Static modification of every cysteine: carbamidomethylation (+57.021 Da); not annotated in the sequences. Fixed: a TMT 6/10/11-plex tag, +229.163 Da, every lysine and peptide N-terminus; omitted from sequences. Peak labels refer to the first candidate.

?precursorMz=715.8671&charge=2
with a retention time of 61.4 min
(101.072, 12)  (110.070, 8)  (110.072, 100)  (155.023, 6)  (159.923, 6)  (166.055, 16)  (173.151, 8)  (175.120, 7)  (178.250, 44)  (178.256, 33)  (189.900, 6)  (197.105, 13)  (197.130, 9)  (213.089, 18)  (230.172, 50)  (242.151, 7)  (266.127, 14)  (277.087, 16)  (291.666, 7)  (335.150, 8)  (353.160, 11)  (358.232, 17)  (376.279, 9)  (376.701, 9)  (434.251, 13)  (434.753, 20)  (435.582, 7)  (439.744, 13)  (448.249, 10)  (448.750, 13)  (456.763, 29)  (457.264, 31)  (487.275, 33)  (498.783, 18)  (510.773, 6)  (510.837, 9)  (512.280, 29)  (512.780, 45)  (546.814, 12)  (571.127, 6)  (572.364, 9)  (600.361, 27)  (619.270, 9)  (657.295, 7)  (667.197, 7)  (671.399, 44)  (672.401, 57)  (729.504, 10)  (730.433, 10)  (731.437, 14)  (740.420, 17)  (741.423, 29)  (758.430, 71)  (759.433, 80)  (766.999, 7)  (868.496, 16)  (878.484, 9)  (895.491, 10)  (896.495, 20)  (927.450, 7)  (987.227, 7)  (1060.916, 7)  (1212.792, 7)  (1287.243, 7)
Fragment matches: 166.055 y1 +M[Oxidation] | 358.232 b1 +Q | 487.275 b2 +E | 600.361 b3 +L | 671.399 b4 +A | 758.430 b5 +S | 895.491 b6 +H | 448.249 b6^2 | 512.280 b7^2 +Q | 277.087 y2-H2O | 740.420 b5-H2O | 572.364 a3 | 730.433 a5 | 335.150 int. SHQ-H2O | 353.160 int. SHQ | 101.072 imm. Q | 110.072 imm. H | 230.172 cleaved tag
Match: QELASHQLEM[Oxidation], confident
Modified residues: oxidation on M10 | Theoretical neutral mass: 1429.7074 Da | Mass error: +8.5 ppm | Intensity explained: 40% | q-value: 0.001 | Organism: Desulfitobacterium hafniense | Measured neutral mass: 1429.720 Da | Residues whose order the peaks leave open: L8-E9

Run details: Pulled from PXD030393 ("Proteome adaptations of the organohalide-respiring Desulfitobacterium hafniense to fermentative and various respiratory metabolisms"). Sample: Desulfitobacterium hafniense DCB-2. Conditions of this sample: strain: DCB-2; material: cells; extract: OFF-Gel peptide fraction; fraction: 02. Digestion protease: trypsin. Peptides were fragmented with HCD and the spectra were recorded on Orbitrap Fusion Lumos.